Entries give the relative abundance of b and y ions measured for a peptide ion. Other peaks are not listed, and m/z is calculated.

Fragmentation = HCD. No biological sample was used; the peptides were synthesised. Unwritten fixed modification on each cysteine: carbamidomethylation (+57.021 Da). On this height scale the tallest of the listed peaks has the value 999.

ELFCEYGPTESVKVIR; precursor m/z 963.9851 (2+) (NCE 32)
#1 1085.6313/999 (y10)
#2 1248.6947/579 (y11)
#3 1028.6099/569 (y9)
#4 1377.7373/270 (y12)
#5 243.1339/240 (b2)
#6 1537.7679/190 (y13)
#7 701.4669/170 (y6)
#8 175.1190/130 (y1)
#9 769.3876/130 (y13²⁺)
#10 842.9218/130 (y14²⁺)
#11 288.2030/110 (y2)
#12 543.3193/100 (y10²⁺)
#13 387.2714/90 (y3)
#14 624.8510/90 (y11²⁺)
#15 515.3664/80 (y4)
#16 830.5094/70 (y7)
#17 899.4638/60 (y15²⁺)
#18 390.2024/50 (b3)
#19 679.2756/50 (b5)
#20 514.8086/40 (y9²⁺)
#21 550.2330/40 (b4)
#22 689.3723/40 (y12²⁺)
#23 614.4348/30 (y5)
#24 1684.8363/30 (y14)

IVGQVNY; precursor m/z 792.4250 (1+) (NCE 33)
#1 213.1598/999 (b2)
#2 398.2398/801 (b4)
#3 296.1241/325 (y2)
#4 497.3082/267 (b5)
#5 270.1812/174 (b3)
#6 395.1925/163 (y3)
#7 611.3511/46 (b6)
#8 182.0812/35 (y1)
#9 580.2725/35 (y5)
#10 523.2511/23 (y4)
#11 679.3409/23 (y6)

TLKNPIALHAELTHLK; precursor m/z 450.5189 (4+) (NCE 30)
#1 566.8273/999 (y10²⁺)
#2 474.7667/759 (y8²⁺)
#3 457.2769/609 (b4)
#4 811.4672/370 (y7)
#5 554.3297/220 (b5)
#6 147.1128/180 (y1)
#7 448.2662/180 (y12³⁺)
#8 671.8957/170 (y12²⁺)
#9 531.3087/140 (y9²⁺)
#10 740.4301/140 (y6)
#11 260.1969/130 (y2)
#12 215.1390/120 (b2)
#13 948.5261/120 (y8)
#14 728.9172/110 (y13²⁺)
#15 611.3875/90 (y5)
#16 343.2340/80 (b3)
#17 277.6685/70 (b5²⁺)
#18 623.3693/70 (y11²⁺)
#19 498.3035/60 (y4)
#20 528.9789/60 (y14³⁺)
#21 397.2558/40 (y3)
#22 316.8469/20 (y8³⁺)

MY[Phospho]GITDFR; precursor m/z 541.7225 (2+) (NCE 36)
#1 322.1874/999 (y2)
#2 708.3675/460 (y6)
#3 951.3972/280 (y7)
#4 375.0774/230 (b2)
#5 432.0989/230 (b3)
#6 538.2620/150 (y4)
#7 175.1190/140 (y1)
#8 437.2143/60 (y3)
#9 651.3461/50 (y5)
#10 545.1829/30 (b4)

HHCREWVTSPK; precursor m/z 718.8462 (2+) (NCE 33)
#1 244.1656/999 (y2)
#2 650.3168/440 (y10²⁺)
#3 331.1976/360 (y3)
#4 275.1251/260 (b2)
#5 597.2671/220 (b9²⁺)
#6 1162.5674/220 (y9)
#7 432.2453/180 (y4)
#8 1005.4472/180 (b7)
#9 147.1128/170 (y1)
#10 1193.5269/170 (b9)
#11 720.2994/100 (b5)
#12 453.6930/90 (b6²⁺)
#13 1106.4949/90 (b8)
#14 503.2272/80 (b7²⁺)
#15 553.7510/70 (b8²⁺)
#16 906.3788/70 (b6)
#17 1299.6262/70 (y10)
#18 531.3137/60 (y5)
#19 645.7935/60 (b10²⁺)
#20 717.3930/50 (y6)
#21 1002.5367/40 (y8)

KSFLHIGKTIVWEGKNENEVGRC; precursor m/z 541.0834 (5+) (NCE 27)
#1 739.3281/999 (y12²⁺)
#2 392.1711/979 (y3)
#3 646.2884/759 (y11²⁺)
#4 581.7671/699 (y10²⁺)
#5 491.2395/609 (y4)
#6 179.0485/380 (y1)
#7 612.8768/260 (b11²⁺)
#8 620.2820/210 (y5)
#9 408.9203/190 (b11³⁺)
#10 456.2767/190 (b8²⁺)
#11 563.3426/160 (b10²⁺)
#12 493.2211/150 (y12³⁺)
#13 307.1765/140 (b5²⁺)
#14 470.9467/140 (b12³⁺)
#15 513.9609/110 (b13³⁺)
#16 656.6949/110 (b17³⁺)
#17 659.3267/110 (y17³⁺)
#18 697.0214/110 (y18³⁺)
#19 737.7234/110 (b19³⁺)
#20 246.1234/90 (y4²⁺)
#21 788.8622/90 (y13²⁺)
#22 476.2867/80 (b4)
#23 506.8005/80 (b9²⁺)
#24 734.3250/70 (y6)
#25 977.4105/60 (y8)
#26 363.7185/40 (b6²⁺)
#27 526.2440/40 (y13³⁺)
#28 553.2564/40 (y9²⁺)
#29 375.8975/30 (b10³⁺)
#30 640.3195/30 (y16³⁺)
#31 694.7092/30 (b18³⁺)
#32 705.9164/30 (b12²⁺)
#33 335.1496/20 (y2)
#34 367.6661/20 (y6²⁺)
#35 532.9681/20 (b14³⁺)
#36 863.3676/20 (y7)
#37 1162.5270/20 (y10)

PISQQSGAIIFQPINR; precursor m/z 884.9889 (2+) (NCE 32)
#1 499.2987/999 (y4)
#2 1215.6844/609 (y11)
#3 887.5098/569 (y7)
#4 774.4257/529 (y6)
#5 211.1441/440 (b2)
#6 1128.6523/420 (y10)
#7 1000.5938/350 (y8)
#8 298.1761/320 (b3)
#9 1343.7430/290 (y12)
#10 1558.8336/290 (y14)
#11 627.3573/280 (y5)
#12 426.2347/240 (b4)
#13 554.2933/220 (b5)
#14 175.1190/160 (y1)
#15 1071.6310/140 (y9)
#16 289.1619/120 (y2)
#17 769.3839/120 (b8)
#18 882.4680/100 (b9)
#19 1471.8016/80 (y13)
#20 641.3253/70 (b6)
#21 995.5520/40 (b10)
#22 402.2459/30 (y3)
#23 698.3468/30 (b7)
#24 1142.6205/20 (b11)
#25 1270.6790/20 (b12)
#26 1671.9177/20 (y15)

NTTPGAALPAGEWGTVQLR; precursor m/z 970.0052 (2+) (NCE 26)
#1 1213.6324/999 (y11)
#2 811.9361/979 (y16²⁺)
#3 726.3781/190 (b8)
#4 862.4600/190 (y17²⁺)
#5 1326.7164/160 (y12)
#6 1622.8649/140 (y16)
#7 216.0979/130 (b2)
#8 1397.7535/130 (y13)
#9 613.2940/90 (b7)
#10 1045.5425/60 (y9)
#11 859.4785/50 (y7)
#12 416.2616/40 (y3)
#13 673.3992/40 (y6)
#14 1116.5796/40 (y10)
#15 175.1190/30 (y1)
#16 317.1456/30 (b3)
#17 542.2569/30 (b6)
#18 607.3198/20 (y11²⁺)
#19 951.4894/10 (b11)

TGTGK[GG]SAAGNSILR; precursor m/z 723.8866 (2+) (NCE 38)
#1 888.4897/999 (y9)
#2 801.4577/400 (y8)
#3 730.4206/340 (y7)
#4 659.3835/290 (y6)
#5 175.1190/160 (y1)
#6 1187.6492/110 (y11)
#7 159.0764/80 (b2)
#8 1130.6277/80 (y10)
#9 288.2030/70 (y2)
#10 488.3191/50 (y4)
#11 602.3621/40 (y5)
#12 401.2871/30 (y3)
#13 559.2834/30 (b5)
#14 260.1241/20 (b3)
#15 317.1456/10 (b4)
#16 788.3897/10 (b8)